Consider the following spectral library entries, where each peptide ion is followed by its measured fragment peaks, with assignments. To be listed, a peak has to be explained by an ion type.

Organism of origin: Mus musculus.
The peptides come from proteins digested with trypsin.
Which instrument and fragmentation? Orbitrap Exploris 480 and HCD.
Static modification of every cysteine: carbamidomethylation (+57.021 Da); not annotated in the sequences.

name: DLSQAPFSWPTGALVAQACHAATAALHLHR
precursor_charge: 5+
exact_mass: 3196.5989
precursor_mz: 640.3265
m/z,height,ion
110.071,590,imm. H
120.080,1000,imm. F
143.118,203,internal-VA-CO
159.091,854,imm. W
171.113,255,internal-VA
175.119,341,y1
185.165,227,internal-LV-CO
199.108,154,internal-PT
201.123,979,a2
213.160,145,internal-LV
216.097,193,internal-SQ
229.118,438,b2
242.150,153,internal-GAL
332.161,170,internal-PFS
425.262,158,y3
515.246,173,b5
562.326,178,y4
599.331,141,y11²⁺
679.346,144,y12²⁺
714.867,172,y13²⁺
722.719,143,y21³⁺
770.387,145,y14-NH3²⁺
814.419,589,y15²⁺
863.954,371,y16²⁺
918.530,152,y8
920.491,179,y17²⁺
984.530,178,y19²⁺
989.558,198,y9
1035.044,147,y20²⁺
1060.599,159,y10
Certainty: 99%

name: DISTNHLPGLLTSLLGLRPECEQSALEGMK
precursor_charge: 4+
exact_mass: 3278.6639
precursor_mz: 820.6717
m/z,height,ion
110.071,101,imm. H
129.102,225,y1-H2O
130.086,120,y1-NH3
147.113,257,y1
183.149,231,internal-LP-CO
185.128,140,internal-AL
201.123,431,a2
211.144,154,internal-LP
229.117,109,b2
278.152,102,y2
335.176,273,y3
464.216,131,y4
524.773,167,b10²⁺
581.320,144,b11²⁺
623.333,97,b12-NH3²⁺
668.295,123,b6
735.369,97,y7
781.385,371,b7
824.387,132,y14²⁺
852.906,1000,y15²⁺
909.449,702,y16²⁺
935.457,178,b9
965.990,171,y17²⁺
1009.506,289,y18²⁺
1048.543,525,b10
1060.033,260,y19²⁺
1161.623,143,b11
1331.695,101,b13-H2O
Certainty: 99%

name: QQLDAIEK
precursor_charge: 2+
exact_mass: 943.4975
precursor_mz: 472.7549
m/z,height,ion
129.102,1000,y1-H2O
130.086,550,y1-NH3
147.113,957,y1
239.114,176,b2-H2O
240.097,381,b2-NH3
258.144,436,y2-H2O
276.155,352,y2
460.276,251,y4
463.748,259,precursor-H2O²⁺
467.225,201,b4-H2O
538.260,443,b5-H2O
575.302,375,y5
688.387,329,y6
Certainty: 99%

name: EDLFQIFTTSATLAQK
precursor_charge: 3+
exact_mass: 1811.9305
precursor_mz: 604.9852
m/z,height,ion
120.081,1000,imm. F
129.102,115,y1-H2O
130.086,84,y1-NH3
147.113,100,y1
173.092,45,internal-AT
187.145,46,internal-TL-CO
197.128,41,internal-TL-H2O
201.123,87,internal-DL-CO
214.155,55,internal-QI-CO
215.139,51,internal-TL
217.082,38,a2
227.066,43,b2-H2O
229.119,40,internal-DL
233.163,70,internal-LF-CO
242.150,37,internal-QI
245.076,121,b2
249.125,39,internal-FT
257.160,45,y2-H2O
258.144,66,y2-NH3
261.160,47,internal-LF
275.172,51,y2
276.134,173,internal-FQ
346.209,86,y3
358.163,91,b3
389.221,73,internal-LFQ
459.293,55,y4
487.216,66,b4-H2O
505.233,48,b4
560.341,94,y5
615.279,48,b5-H2O
631.381,93,y6
633.284,63,b5
718.409,173,y7
746.368,44,b6
819.458,93,y8
920.509,105,y9
1067.567,47,y10
Certainty: 99%